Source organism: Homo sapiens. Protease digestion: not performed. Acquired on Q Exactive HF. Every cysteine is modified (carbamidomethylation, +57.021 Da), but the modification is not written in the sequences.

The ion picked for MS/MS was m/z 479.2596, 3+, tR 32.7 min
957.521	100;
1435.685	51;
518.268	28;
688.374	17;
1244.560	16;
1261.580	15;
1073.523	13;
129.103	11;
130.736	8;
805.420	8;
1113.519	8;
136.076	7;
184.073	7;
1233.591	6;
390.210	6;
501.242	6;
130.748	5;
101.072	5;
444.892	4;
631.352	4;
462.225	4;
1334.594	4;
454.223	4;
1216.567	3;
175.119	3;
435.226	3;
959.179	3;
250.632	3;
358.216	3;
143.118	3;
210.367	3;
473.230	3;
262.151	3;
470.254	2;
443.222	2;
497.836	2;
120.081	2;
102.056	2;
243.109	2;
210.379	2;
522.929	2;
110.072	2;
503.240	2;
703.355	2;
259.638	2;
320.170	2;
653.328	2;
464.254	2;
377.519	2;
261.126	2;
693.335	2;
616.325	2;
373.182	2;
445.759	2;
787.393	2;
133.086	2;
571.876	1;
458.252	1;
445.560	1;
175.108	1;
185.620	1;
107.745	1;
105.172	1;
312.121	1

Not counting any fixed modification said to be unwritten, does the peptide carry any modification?
No, nothing to report.

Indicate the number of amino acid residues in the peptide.
13 amino acid residues.

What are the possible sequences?
IKASYGQGLQQSR (99%)

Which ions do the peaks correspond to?
101.072: imm. Q | 136.076: imm. Y | 175.119: y1 | 243.109: int(GQG) | 250.632: y4-H2O++ | 259.638: y4++ | 262.151: y2 | 373.182: y3-NH3 | 390.210: y3 | 501.242: y4-NH3 | 518.268: y4 | 631.352: y5 | 653.328: y12-NH3++ | 688.374: y6 | 805.420: b8